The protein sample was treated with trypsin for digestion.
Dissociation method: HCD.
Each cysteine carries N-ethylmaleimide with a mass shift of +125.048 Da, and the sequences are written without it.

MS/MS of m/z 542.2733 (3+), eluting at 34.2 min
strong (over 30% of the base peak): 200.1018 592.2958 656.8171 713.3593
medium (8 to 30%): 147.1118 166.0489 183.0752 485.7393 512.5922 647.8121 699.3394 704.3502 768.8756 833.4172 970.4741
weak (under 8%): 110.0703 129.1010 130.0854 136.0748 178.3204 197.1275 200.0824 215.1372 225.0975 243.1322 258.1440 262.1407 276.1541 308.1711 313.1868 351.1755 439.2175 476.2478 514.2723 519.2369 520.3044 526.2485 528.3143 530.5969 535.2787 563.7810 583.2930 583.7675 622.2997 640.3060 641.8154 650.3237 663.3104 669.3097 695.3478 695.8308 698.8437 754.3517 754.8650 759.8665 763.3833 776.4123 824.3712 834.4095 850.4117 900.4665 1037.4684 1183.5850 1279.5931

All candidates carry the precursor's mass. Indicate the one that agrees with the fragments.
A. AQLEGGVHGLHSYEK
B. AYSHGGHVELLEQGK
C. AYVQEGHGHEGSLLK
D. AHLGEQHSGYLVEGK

AQLEGGVHGLHSYEK, listed as A.

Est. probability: 0.99
Fragment assignments: 110.0703: imm. H; 129.1010: y1-H2O; 130.0854: y1-NH3; 136.0748: imm. Y; 147.1118: y1; 183.0752: b2-NH3; 200.1018: b2; 215.1372: int(LE-CO); 225.0975: int(HS); 243.1322: int(LE); 258.1440: y2-H2O; 276.1541: y2; 308.1711: int(HGL); 313.1868: b3; 351.1755: int(GGVH); 439.2175: y3; 485.7393: y8++; 526.2485: y4; 535.2787: y9++; 563.7810: y10++; 583.2930: y11-H2O++; 592.2958: y11++; 647.8121: y12-H2O++; 656.8171: y12++; 663.3104: y5; 704.3502: y13-H2O++; 713.3593: y13++; 768.8756: y14-NH3++; 833.4172: y7; 970.4741: y8; 1183.5850: y11